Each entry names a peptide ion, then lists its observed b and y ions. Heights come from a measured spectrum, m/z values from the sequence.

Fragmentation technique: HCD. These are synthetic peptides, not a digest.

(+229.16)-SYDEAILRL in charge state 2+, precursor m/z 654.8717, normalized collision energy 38
<pre>
- 795.372,100% "b5+"
- 595.292,78% "b3+"
- 714.451,65% "y6+"
- 908.456,61% "b6+"
- 724.335,43% "b4+"
- 589.324,39% "b8++"
- 585.408,26% "y5+"
- 317.202,22% "b1+"
- 1021.540,22% "b7+"
- 288.203,13% "y2+"
- 992.541,13% "y8+"
- 401.287,9% "y3+"
- 480.266,9% "b2+"
- 829.478,9% "y7+"
</pre>

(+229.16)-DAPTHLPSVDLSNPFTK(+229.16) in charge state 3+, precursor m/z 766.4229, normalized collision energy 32
<pre>
- 721.445,100% "y4+"
- 376.200,64% "b5++"
- 864.478,58% "b6+"
- 751.394,53% "b5+"
- 631.833,49% "b10++"
- 432.742,30% "b6++"
- 922.520,29% "y6+"
- 614.335,28% "b4+"
- 835.488,24% "y5+"
- 477.323,22% "y2+"
- 1433.784,20% "y11+"
- 376.276,16% "y1+"
- 788.912,16% "b13++"
- 688.375,15% "b11++"
- 624.392,14% "y3+"
- 717.396,12% "y11++"
- 1035.604,12% "y7+"
- 1150.631,11% "y8+"
- 361.226,10% "y4++"
- 731.891,10% "b12++"
- 524.785,9% "b8++"
- 416.234,8% "b2+"
- 345.197,7% "b1+"
- 574.319,4% "b9++"
- 481.269,3% "b7++"
- 513.287,3% "b3+"
- 1249.699,3% "y9+"
- 1336.731,3% "y10+"
- 773.938,2% "y12++"
- 1262.658,2% "b10+"
- 1576.817,2% "b13+"
- 418.247,1% "y5++"
- 1147.631,1% "b9+"
- 1375.742,1% "b11+"
</pre>

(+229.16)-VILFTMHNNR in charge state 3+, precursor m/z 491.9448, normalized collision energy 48
<pre>
- 329.239,100% "b1+"
- 442.323,98% "b2+"
- 555.407,50% "b3+"
- 403.205,24% "y3+"
- 175.119,21% "y1+"
- 540.264,20% "y4+"
- 270.635,11% "y4++"
- 702.475,9% "b4+"
- 671.304,8% "y5+"
- 289.162,6% "y2+"
- 772.352,5% "y6+"
- 803.523,2% "b5+"
- 919.420,2% "y7+"
</pre>

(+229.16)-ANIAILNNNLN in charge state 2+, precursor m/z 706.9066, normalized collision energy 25
<pre>
- 712.456,100% "b5+"
- 825.540,50% "b6+"
- 599.371,35% "b4+"
- 939.582,18% "b7+"
- 701.358,15% "y6+"
- 246.145,13% "y2+"
- 528.334,10% "b3+"
- 1167.668,9% "b9+"
- 1053.625,7% "b8+"
- 588.274,6% "y5+"
- 133.061,5% "y1+"
- 360.188,4% "y3+"
- 415.250,2% "b2+"
- 474.231,2% "y4+"
- 814.442,2% "y7+"
- 301.207,1% "b1+"
</pre>

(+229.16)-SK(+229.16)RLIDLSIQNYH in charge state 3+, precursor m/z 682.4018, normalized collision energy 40
<pre>
- 156.077,100% "y1+"
- 586.382,43% "b6++"
- 686.440,33% "b8++"
- 807.011,17% "b10++"
- 864.033,16% "b11++"
- 742.982,12% "b9++"
- 319.140,10% "y2+"
- 642.924,9% "b7++"
- 415.784,4% "b3++"
- 433.183,2% "y3+"
- 528.868,2% "b5++"
- 1171.756,2% "b6+"
- 1371.872,2% "b8+"
</pre>

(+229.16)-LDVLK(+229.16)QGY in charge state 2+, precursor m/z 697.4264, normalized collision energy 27
<pre>
- 458.281,100% "b2+"
- 936.572,88% "y6+"
- 1051.599,64% "y7+"
- 606.889,63% "b7++"
- 578.379,60% "b6++"
- 343.254,51% "b1+"
- 514.349,50% "b5++"
- 837.503,37% "y5+"
- 724.419,34% "y4+"
- 557.350,29% "b3+"
- 670.434,29% "b4+"
</pre>

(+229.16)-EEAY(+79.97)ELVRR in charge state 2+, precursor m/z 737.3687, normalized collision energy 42
<pre>
- 175.119,100% "y1+"
- 359.213,35% "b1+"
- 331.220,29% "y2+"
- 488.255,25% "b2+"
- 559.292,20% "b3+"
- 931.365,20% "b5+"
- 1044.449,12% "b6+"
- 650.313,10% "b8++"
- 802.322,9% "b4+"
- 1143.517,8% "b7+"
- 543.373,4% "y4+"
- 1115.525,3% "y8+"
- 1299.618,3% "b8+"
- 430.288,2% "y3+"
- 986.482,2% "y7+"
</pre>